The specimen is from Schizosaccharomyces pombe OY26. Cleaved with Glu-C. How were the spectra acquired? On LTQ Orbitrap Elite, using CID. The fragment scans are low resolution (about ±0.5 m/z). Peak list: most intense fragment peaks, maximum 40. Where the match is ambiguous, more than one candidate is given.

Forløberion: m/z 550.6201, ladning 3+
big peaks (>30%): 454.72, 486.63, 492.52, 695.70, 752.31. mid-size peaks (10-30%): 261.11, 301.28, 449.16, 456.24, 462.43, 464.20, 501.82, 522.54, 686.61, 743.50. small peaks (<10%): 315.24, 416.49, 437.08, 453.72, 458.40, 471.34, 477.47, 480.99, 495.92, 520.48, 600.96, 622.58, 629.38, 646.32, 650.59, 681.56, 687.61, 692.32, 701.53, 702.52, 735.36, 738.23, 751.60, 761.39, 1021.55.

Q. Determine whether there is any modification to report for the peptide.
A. Yes, it bears carbamidomethylation on C3 and carbamidomethylation on C12.

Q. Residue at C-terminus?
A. Glutamate, E.

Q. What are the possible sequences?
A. KRC[Carbamidomethyl]AIGGTAKSC[Carbamidomethyl]VLE [0.99]

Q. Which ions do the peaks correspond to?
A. 261.11 is y2, 315.24 is b5²⁺, 449.16 is b9-H2O²⁺, 454.72 is y8²⁺, 458.40 is b9²⁺, 464.20 is b13³⁺, 501.82 is b14³⁺, 520.48 is y4, 522.54 is b10²⁺, 629.38 is b5, 686.61 is b6 or b13-H2O²⁺, 695.70 is b13²⁺, 735.36 is y6, 743.50 is b7, 752.31 is b14²⁺, 761.39 is y14²⁺, 1021.55 is y10